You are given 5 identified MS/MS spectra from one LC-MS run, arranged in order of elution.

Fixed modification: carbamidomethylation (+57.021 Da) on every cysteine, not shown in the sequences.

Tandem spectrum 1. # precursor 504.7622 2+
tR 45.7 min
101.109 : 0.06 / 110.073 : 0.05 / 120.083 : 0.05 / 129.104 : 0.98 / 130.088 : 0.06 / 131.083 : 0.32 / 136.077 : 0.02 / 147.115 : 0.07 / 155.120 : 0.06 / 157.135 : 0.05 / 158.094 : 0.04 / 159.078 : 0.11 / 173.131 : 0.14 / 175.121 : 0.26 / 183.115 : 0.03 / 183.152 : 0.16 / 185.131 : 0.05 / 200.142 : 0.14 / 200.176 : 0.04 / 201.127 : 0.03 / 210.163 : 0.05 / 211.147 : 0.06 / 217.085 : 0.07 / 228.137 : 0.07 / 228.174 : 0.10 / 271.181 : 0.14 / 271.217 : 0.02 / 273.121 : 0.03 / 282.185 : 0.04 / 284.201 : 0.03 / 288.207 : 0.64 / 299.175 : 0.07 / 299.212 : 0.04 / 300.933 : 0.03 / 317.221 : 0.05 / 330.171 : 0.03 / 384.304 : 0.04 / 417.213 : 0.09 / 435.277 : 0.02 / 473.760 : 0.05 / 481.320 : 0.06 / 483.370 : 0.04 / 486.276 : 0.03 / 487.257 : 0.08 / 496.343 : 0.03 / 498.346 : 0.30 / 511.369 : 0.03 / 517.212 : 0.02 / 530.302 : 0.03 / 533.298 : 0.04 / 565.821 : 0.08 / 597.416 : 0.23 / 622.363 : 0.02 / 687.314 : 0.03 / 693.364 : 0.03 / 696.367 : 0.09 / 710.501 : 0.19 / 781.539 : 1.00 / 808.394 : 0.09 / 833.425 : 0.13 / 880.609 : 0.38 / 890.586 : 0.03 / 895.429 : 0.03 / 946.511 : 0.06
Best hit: ISDEEFLR (confidence 0.99)
Ions assigned:
101.109 : 0.06 [unassigned] / 110.073 : 0.05 [unassigned] / 120.083 : 0.05 [immonium F] / 129.104 : 0.98 [unassigned] / 130.088 : 0.06 [unassigned] / 131.083 : 0.32 [unassigned] / 136.077 : 0.02 [unassigned] / 147.115 : 0.07 [unassigned] / 155.120 : 0.06 [unassigned] / 157.135 : 0.05 [unassigned] / 158.094 : 0.04 [y1-NH3] / 159.078 : 0.11 [unassigned] / 173.131 : 0.14 [a2] / 175.121 : 0.26 [y1] / 183.115 : 0.03 [b2-H2O] / 183.152 : 0.16 [unassigned] / 185.131 : 0.05 [unassigned] / 200.142 : 0.14 [unassigned] / 200.176 : 0.04 [unassigned] / 201.127 : 0.03 [b2] / 210.163 : 0.05 [unassigned] / 211.147 : 0.06 [unassigned] / 217.085 : 0.07 [unassigned] / 228.137 : 0.07 [unassigned] / 228.174 : 0.10 [unassigned] / 271.181 : 0.14 [y2-NH3] / 271.217 : 0.02 [unassigned] / 273.121 : 0.03 [unassigned] / 282.185 : 0.04 [unassigned] / 284.201 : 0.03 [unassigned] / 288.207 : 0.64 [y2] / 299.175 : 0.07 [unassigned] / 299.212 : 0.04 [unassigned] / 300.933 : 0.03 [unassigned] / 317.221 : 0.05 [unassigned] / 330.171 : 0.03 [unassigned] / 384.304 : 0.04 [unassigned] / 417.213 : 0.09 [unassigned] / 435.277 : 0.02 [y3] / 473.760 : 0.05 [unassigned] / 481.320 : 0.06 [unassigned] / 483.370 : 0.04 [unassigned] / 486.276 : 0.03 [unassigned] / 487.257 : 0.08 [unassigned] / 496.343 : 0.03 [unassigned] / 498.346 : 0.30 [unassigned] / 511.369 : 0.03 [unassigned] / 517.212 : 0.02 [unassigned] / 530.302 : 0.03 [unassigned] / 533.298 : 0.04 [unassigned] / 565.821 : 0.08 [unassigned] / 597.416 : 0.23 [unassigned] / 622.363 : 0.02 [unassigned] / 687.314 : 0.03 [unassigned] / 693.364 : 0.03 [y5] / 696.367 : 0.09 [unassigned] / 710.501 : 0.19 [unassigned] / 781.539 : 1.00 [unassigned] / 808.394 : 0.09 [y6] / 833.425 : 0.13 [unassigned] / 880.609 : 0.38 [unassigned] / 890.586 : 0.03 [unassigned] / 895.429 : 0.03 [y7] / 946.511 : 0.06 [unassigned]
Another precursor seems to contribute: KVAIVPILR (2+, m/z 504.86): b2 228.174, b3 299.212, y4 498.346, b5 511.369, y5 597.416, y6 710.501, y7 781.539, y8 880.609

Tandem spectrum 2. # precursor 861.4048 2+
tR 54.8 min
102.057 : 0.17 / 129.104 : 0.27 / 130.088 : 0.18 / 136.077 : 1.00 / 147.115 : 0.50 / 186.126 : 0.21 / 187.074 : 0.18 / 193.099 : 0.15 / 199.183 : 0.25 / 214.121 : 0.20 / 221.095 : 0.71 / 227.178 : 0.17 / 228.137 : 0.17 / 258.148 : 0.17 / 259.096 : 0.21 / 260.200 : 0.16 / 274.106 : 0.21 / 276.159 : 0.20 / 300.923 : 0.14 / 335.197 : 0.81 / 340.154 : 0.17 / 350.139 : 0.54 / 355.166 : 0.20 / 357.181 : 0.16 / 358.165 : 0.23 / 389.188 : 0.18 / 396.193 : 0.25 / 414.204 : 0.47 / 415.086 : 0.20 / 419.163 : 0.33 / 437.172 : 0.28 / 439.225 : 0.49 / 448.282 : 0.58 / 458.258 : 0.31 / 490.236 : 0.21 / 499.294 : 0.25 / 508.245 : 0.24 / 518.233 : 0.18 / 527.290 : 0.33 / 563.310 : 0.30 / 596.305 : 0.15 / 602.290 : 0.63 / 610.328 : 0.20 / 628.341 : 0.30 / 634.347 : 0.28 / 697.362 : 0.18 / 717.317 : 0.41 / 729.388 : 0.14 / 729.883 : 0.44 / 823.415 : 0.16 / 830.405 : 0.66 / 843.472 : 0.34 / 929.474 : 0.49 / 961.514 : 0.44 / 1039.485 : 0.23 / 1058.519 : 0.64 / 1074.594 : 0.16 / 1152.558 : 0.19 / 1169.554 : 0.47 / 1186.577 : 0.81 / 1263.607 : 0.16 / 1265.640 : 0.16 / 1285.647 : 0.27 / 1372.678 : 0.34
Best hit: YGESVQEVLDYYEK (confidence 0.90)
Ions assigned:
102.057 : 0.17 [immonium E] / 129.104 : 0.27 [y1-H2O] / 130.088 : 0.18 [y1-NH3] / 136.077 : 1.00 [immonium Y] / 147.115 : 0.50 [y1] / 186.126 : 0.21 [unassigned] / 187.074 : 0.18 [internal GE] / 193.099 : 0.15 [a2] / 199.183 : 0.25 [unassigned] / 214.121 : 0.20 [unassigned] / 221.095 : 0.71 [b2] / 227.178 : 0.17 [unassigned] / 228.137 : 0.17 [internal VQ] / 258.148 : 0.17 [y2-H2O] / 259.096 : 0.21 [unassigned] / 260.200 : 0.16 [unassigned] / 274.106 : 0.21 [internal GES] / 276.159 : 0.20 [y2] / 300.923 : 0.14 [unassigned] / 335.197 : 0.81 [unassigned] / 340.154 : 0.17 [unassigned] / 350.139 : 0.54 [b3] / 355.166 : 0.20 [unassigned] / 357.181 : 0.16 [internal VQE] / 358.165 : 0.23 [unassigned] / 389.188 : 0.18 [unassigned] / 396.193 : 0.25 [unassigned] / 414.204 : 0.47 [unassigned] / 415.086 : 0.20 [unassigned] / 419.163 : 0.33 [b4-H2O] / 437.172 : 0.28 [b4] / 439.225 : 0.49 [y3] / 448.282 : 0.58 [unassigned] / 458.258 : 0.31 [unassigned] / 490.236 : 0.21 [unassigned] / 499.294 : 0.25 [unassigned] / 508.245 : 0.24 [unassigned] / 518.233 : 0.18 [b5-H2O] / 527.290 : 0.33 [unassigned] / 563.310 : 0.30 [unassigned] / 596.305 : 0.15 [unassigned] / 602.290 : 0.63 [y4] / 610.328 : 0.20 [unassigned] / 628.341 : 0.30 [unassigned] / 634.347 : 0.28 [unassigned] / 697.362 : 0.18 [unassigned] / 717.317 : 0.41 [y5] / 729.388 : 0.14 [unassigned] / 729.883 : 0.44 [unassigned] / 823.415 : 0.16 [unassigned] / 830.405 : 0.66 [y6] / 843.472 : 0.34 [unassigned] / 929.474 : 0.49 [y7] / 961.514 : 0.44 [unassigned] / 1039.485 : 0.23 [unassigned] / 1058.519 : 0.64 [y8] / 1074.594 : 0.16 [unassigned] / 1152.558 : 0.19 [unassigned] / 1169.554 : 0.47 [y9-NH3] / 1186.577 : 0.81 [y9] / 1263.607 : 0.16 [unassigned] / 1265.640 : 0.16 [unassigned] / 1285.647 : 0.27 [y10] / 1372.678 : 0.34 [y11]

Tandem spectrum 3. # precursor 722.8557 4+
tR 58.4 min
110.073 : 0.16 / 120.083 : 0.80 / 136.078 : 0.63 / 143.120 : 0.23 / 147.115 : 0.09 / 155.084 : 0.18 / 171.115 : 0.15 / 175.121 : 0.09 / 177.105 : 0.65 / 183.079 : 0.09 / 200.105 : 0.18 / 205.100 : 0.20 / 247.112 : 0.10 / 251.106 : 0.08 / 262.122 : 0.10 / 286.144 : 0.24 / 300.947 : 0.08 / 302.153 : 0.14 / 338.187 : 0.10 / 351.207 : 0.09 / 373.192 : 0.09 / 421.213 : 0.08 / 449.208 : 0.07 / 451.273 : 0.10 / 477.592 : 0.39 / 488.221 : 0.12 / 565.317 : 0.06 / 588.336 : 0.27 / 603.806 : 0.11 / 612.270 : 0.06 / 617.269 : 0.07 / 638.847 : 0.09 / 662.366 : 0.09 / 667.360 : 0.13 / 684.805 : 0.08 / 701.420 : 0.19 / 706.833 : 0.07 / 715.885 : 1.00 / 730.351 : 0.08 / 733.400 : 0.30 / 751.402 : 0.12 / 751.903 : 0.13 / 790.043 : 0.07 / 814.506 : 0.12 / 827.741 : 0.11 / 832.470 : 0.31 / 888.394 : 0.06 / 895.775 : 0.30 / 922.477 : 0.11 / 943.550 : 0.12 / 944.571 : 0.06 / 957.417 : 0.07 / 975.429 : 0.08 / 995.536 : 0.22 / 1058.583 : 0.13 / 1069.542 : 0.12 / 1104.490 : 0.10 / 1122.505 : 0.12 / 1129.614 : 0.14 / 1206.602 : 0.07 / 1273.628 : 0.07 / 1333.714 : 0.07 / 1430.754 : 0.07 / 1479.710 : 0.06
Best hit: GFGFIERENGDDVFVHFSAIQGDGFK (confidence 0.90)
Ions assigned:
110.073 : 0.16 [immonium H] / 120.083 : 0.80 [immonium F] / 136.078 : 0.63 [unassigned] / 143.120 : 0.23 [unassigned] / 147.115 : 0.09 [y1] / 155.084 : 0.18 [unassigned] / 171.115 : 0.15 [unassigned] / 175.121 : 0.09 [unassigned] / 177.105 : 0.65 [a2] / 183.079 : 0.09 [unassigned] / 200.105 : 0.18 [unassigned] / 205.100 : 0.20 [b2] / 247.112 : 0.10 [unassigned] / 251.106 : 0.08 [unassigned] / 262.122 : 0.10 [b3] / 286.144 : 0.24 [unassigned] / 300.947 : 0.08 [unassigned] / 302.153 : 0.14 [unassigned] / 338.187 : 0.10 [unassigned] / 351.207 : 0.09 [y3] / 373.192 : 0.09 [unassigned] / 421.213 : 0.08 [unassigned] / 449.208 : 0.07 [y4-NH3] / 451.273 : 0.10 [unassigned] / 477.592 : 0.39 [unassigned] / 488.221 : 0.12 [unassigned] / 565.317 : 0.06 [unassigned] / 588.336 : 0.27 [unassigned] / 603.806 : 0.11 [y11 2+] / 612.270 : 0.06 [unassigned] / 617.269 : 0.07 [unassigned] / 638.847 : 0.09 [unassigned] / 662.366 : 0.09 [unassigned] / 667.360 : 0.13 [unassigned] / 684.805 : 0.08 [unassigned] / 701.420 : 0.19 [unassigned] / 706.833 : 0.07 [unassigned] / 715.885 : 1.00 [unassigned] / 730.351 : 0.08 [unassigned] / 733.400 : 0.30 [unassigned] / 751.402 : 0.12 [unassigned] / 751.903 : 0.13 [unassigned] / 790.043 : 0.07 [unassigned] / 814.506 : 0.12 [unassigned] / 827.741 : 0.11 [unassigned] / 832.470 : 0.31 [unassigned] / 888.394 : 0.06 [unassigned] / 895.775 : 0.30 [unassigned] / 922.477 : 0.11 [y9] / 943.550 : 0.12 [unassigned] / 944.571 : 0.06 [unassigned] / 957.417 : 0.07 [unassigned] / 975.429 : 0.08 [unassigned] / 995.536 : 0.22 [unassigned] / 1058.583 : 0.13 [unassigned] / 1069.542 : 0.12 [y10] / 1104.490 : 0.10 [unassigned] / 1122.505 : 0.12 [unassigned] / 1129.614 : 0.14 [unassigned] / 1206.602 : 0.07 [y11] / 1273.628 : 0.07 [unassigned] / 1333.714 : 0.07 [unassigned] / 1430.754 : 0.07 [unassigned] / 1479.710 : 0.06 [unassigned]
Another precursor seems to contribute: AQSFSHETSFYTAPGFADEIIHLYR (4+, m/z 722.60): y1 175.121, b2 200.105, y2 338.187, y3 451.273, y4 588.336, y5 701.420, y6 814.506, b8 888.394, y7 943.550, b9 975.429, y8 1058.583, b10 1122.505, y9 1129.614, y11 1333.714, y12 1430.754

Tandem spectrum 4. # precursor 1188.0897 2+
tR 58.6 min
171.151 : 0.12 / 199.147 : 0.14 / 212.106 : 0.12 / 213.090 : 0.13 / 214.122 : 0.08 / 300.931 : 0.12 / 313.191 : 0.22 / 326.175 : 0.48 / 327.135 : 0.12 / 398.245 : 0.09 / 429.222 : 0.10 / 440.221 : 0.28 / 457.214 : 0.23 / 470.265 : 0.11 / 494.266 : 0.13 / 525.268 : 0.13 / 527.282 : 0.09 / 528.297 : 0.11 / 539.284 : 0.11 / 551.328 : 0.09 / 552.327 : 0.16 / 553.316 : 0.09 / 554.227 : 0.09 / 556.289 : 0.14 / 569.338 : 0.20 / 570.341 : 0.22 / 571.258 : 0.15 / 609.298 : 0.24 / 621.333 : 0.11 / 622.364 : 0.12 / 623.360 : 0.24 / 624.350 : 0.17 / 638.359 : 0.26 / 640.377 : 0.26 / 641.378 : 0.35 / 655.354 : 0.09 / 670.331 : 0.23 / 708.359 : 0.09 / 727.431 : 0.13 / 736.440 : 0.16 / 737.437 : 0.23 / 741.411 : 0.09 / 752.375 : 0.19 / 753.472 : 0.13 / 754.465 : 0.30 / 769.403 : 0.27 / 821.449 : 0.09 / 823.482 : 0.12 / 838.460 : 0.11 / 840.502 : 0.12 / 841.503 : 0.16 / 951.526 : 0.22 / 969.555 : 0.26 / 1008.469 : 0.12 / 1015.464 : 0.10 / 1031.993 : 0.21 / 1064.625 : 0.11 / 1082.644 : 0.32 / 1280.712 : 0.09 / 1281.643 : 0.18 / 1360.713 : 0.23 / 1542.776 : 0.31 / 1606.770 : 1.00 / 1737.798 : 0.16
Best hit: VVNPDLMPDLSDEELVDLM(ox)SK (confidence 0.90)
Ions assigned:
171.151 : 0.12 [a2] / 199.147 : 0.14 [b2] / 212.106 : 0.12 [unassigned] / 213.090 : 0.13 [unassigned] / 214.122 : 0.08 [unassigned] / 300.931 : 0.12 [unassigned] / 313.191 : 0.22 [b3] / 326.175 : 0.48 [internal PDL] / 327.135 : 0.12 [internal NPD] / 398.245 : 0.09 [unassigned] / 429.222 : 0.10 [unassigned] / 440.221 : 0.28 [internal NPDL] / 457.214 : 0.23 [internal PDLM] / 470.265 : 0.11 [unassigned] / 494.266 : 0.13 [y4] / 525.268 : 0.13 [b5] / 527.282 : 0.09 [unassigned] / 528.297 : 0.11 [unassigned] / 539.284 : 0.11 [unassigned] / 551.328 : 0.09 [unassigned] / 552.327 : 0.16 [unassigned] / 553.316 : 0.09 [unassigned] / 554.227 : 0.09 [unassigned] / 556.289 : 0.14 [unassigned] / 569.338 : 0.20 [unassigned] / 570.341 : 0.22 [unassigned] / 571.258 : 0.15 [unassigned] / 609.298 : 0.24 [y5] / 621.333 : 0.11 [b6-NH3] / 622.364 : 0.12 [unassigned] / 623.360 : 0.24 [unassigned] / 624.350 : 0.17 [unassigned] / 638.359 : 0.26 [b6] / 640.377 : 0.26 [unassigned] / 641.378 : 0.35 [unassigned] / 655.354 : 0.09 [unassigned] / 670.331 : 0.23 [unassigned] / 708.359 : 0.09 [y6] / 727.431 : 0.13 [unassigned] / 736.440 : 0.16 [unassigned] / 737.437 : 0.23 [unassigned] / 741.411 : 0.09 [unassigned] / 752.375 : 0.19 [b7-NH3] / 753.472 : 0.13 [unassigned] / 754.465 : 0.30 [unassigned] / 769.403 : 0.27 [b7] / 821.449 : 0.09 [y7] / 823.482 : 0.12 [unassigned] / 838.460 : 0.11 [unassigned] / 840.502 : 0.12 [unassigned] / 841.503 : 0.16 [unassigned] / 951.526 : 0.22 [unassigned] / 969.555 : 0.26 [unassigned] / 1008.469 : 0.12 [unassigned] / 1015.464 : 0.10 [unassigned] / 1031.993 : 0.21 [y18 2+] / 1064.625 : 0.11 [unassigned] / 1082.644 : 0.32 [unassigned] / 1280.712 : 0.09 [unassigned] / 1281.643 : 0.18 [unassigned] / 1360.713 : 0.23 [unassigned] / 1542.776 : 0.31 [y14-CH4SO] / 1606.770 : 1.00 [y14] / 1737.798 : 0.16 [y15]

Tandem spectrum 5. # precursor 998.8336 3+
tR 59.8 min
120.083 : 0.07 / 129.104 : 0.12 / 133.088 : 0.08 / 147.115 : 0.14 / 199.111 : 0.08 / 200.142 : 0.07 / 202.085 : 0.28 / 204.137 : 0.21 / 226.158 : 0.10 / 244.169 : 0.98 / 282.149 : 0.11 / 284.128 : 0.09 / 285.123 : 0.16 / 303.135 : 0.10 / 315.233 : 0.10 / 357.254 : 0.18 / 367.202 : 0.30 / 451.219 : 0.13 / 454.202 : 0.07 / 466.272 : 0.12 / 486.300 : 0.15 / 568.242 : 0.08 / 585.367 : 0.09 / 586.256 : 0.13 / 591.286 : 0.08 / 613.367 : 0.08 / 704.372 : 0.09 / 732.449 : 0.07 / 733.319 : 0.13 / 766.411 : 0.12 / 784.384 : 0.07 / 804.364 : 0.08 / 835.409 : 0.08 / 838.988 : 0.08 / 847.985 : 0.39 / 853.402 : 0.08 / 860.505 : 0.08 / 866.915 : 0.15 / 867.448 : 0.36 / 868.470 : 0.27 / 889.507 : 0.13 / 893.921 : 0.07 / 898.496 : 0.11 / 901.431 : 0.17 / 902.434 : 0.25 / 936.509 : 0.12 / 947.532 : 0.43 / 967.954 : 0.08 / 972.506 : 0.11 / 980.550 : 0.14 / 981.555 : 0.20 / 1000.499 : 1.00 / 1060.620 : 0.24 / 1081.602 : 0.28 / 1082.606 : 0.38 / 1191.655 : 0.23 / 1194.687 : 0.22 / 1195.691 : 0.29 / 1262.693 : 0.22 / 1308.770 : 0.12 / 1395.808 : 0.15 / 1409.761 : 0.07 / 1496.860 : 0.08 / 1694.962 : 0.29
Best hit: AM(ox)SDRPQVVPEGSTNFAMISQFVEIPK (confidence 0.90)
Ions assigned:
120.083 : 0.07 [immonium F] / 129.104 : 0.12 [y1-H2O] / 133.088 : 0.08 [unassigned] / 147.115 : 0.14 [y1] / 199.111 : 0.08 [unassigned] / 200.142 : 0.07 [unassigned] / 202.085 : 0.28 [unassigned] / 204.137 : 0.21 [unassigned] / 226.158 : 0.10 [y2-H2O] / 244.169 : 0.98 [y2] / 282.149 : 0.11 [unassigned] / 284.128 : 0.09 [internal PEG] / 285.123 : 0.16 [unassigned] / 303.135 : 0.10 [unassigned] / 315.233 : 0.10 [unassigned] / 357.254 : 0.18 [y3] / 367.202 : 0.30 [unassigned] / 451.219 : 0.13 [b8 2+] / 454.202 : 0.07 [unassigned] / 466.272 : 0.12 [unassigned] / 486.300 : 0.15 [y4] / 568.242 : 0.08 [unassigned] / 585.367 : 0.09 [y5] / 586.256 : 0.13 [internal PEGSTN] / 591.286 : 0.08 [unassigned] / 613.367 : 0.08 [unassigned] / 704.372 : 0.09 [unassigned] / 732.449 : 0.07 [y6] / 733.319 : 0.13 [unassigned] / 766.411 : 0.12 [unassigned] / 784.384 : 0.07 [b15-H2O 2+] / 804.364 : 0.08 [unassigned] / 835.409 : 0.08 [unassigned] / 838.988 : 0.08 [unassigned] / 847.985 : 0.39 [unassigned] / 853.402 : 0.08 [unassigned] / 860.505 : 0.08 [y7] / 866.915 : 0.15 [b16 2+] / 867.448 : 0.36 [unassigned] / 868.470 : 0.27 [unassigned] / 889.507 : 0.13 [unassigned] / 893.921 : 0.07 [b17-NH3 2+] / 898.496 : 0.11 [unassigned] / 901.431 : 0.17 [b8] / 902.434 : 0.25 [b17 2+] / 936.509 : 0.12 [unassigned] / 947.532 : 0.43 [y8] / 967.954 : 0.08 [b18 2+] / 972.506 : 0.11 [a9] / 980.550 : 0.14 [unassigned] / 981.555 : 0.20 [unassigned] / 1000.499 : 1.00 [b9] / 1060.620 : 0.24 [y9] / 1081.602 : 0.28 [unassigned] / 1082.606 : 0.38 [unassigned] / 1191.655 : 0.23 [y10] / 1194.687 : 0.22 [unassigned] / 1195.691 : 0.29 [unassigned] / 1262.693 : 0.22 [y11] / 1308.770 : 0.12 [unassigned] / 1395.808 : 0.15 [unassigned] / 1409.761 : 0.07 [y12] / 1496.860 : 0.08 [unassigned] / 1694.962 : 0.29 [unassigned]
Another precursor seems to contribute: NSTPTTSLLTITSNVVYGK (2+, m/z 998.55): b2 202.085, y2 204.137, b3 303.135, y3 367.202, y4 466.272, y9 980.550, y10 1081.602, y11 1194.687

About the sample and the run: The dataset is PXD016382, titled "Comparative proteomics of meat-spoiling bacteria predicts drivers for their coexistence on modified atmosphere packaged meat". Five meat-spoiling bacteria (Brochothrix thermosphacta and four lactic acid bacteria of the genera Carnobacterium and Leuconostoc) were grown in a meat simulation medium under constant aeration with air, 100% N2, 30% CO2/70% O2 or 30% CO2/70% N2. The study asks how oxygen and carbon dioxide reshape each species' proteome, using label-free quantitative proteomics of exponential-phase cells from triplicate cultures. Experimental condition: material: bacterial cells; medium: meat simulation medium; time: exponential growth phase. The enzyme used for digestion was trypsin. The instrument was Q Exactive HF-X, and the fragmentation method was HCD.